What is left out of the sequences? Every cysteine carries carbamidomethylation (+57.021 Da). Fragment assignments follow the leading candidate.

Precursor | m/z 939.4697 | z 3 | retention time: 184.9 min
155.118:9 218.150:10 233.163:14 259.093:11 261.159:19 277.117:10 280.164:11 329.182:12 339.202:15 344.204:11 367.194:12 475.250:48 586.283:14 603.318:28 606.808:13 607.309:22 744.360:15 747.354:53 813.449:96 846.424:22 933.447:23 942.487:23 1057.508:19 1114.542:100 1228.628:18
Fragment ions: 218.150: y2, 233.163: a2, 259.093: int. EE, 261.159: b2, 277.117: int. FE, 329.182: y3-H2O, 339.202: int. PLQ, 475.250: y5, 586.283: y6-NH3, 603.318: y6, 744.360: y14^2, 747.354: b6, 813.449: y8, 846.424: b7, 933.447: b8, 942.487: y9, 1057.508: y10, 1114.542: y11
Putative peptide: LFEEEVVSPTVVMELGDEPLQGAEAK
ID confidence: 0.90
Close rivals: none found
Molecular formula: C124H198N28O44S; Precursor error: +1.3 ppm; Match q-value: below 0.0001; Protein's organism: Pseudomonas aeruginosa; Order not fixed by the main ion series: L1-F2, E3-V6, P9-V12, M13-L15, P19-L20, G22-E24, A25-K26

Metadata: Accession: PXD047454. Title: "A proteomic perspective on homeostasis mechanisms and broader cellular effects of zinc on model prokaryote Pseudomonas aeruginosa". Source organism: Pseudomonas aeruginosa PAO1. The sample: material: cells; medium: M9 minimal medium; time: 16 h (mid-log phase). The proteins underwent trypsin digestion. The instrument was Q Exactive.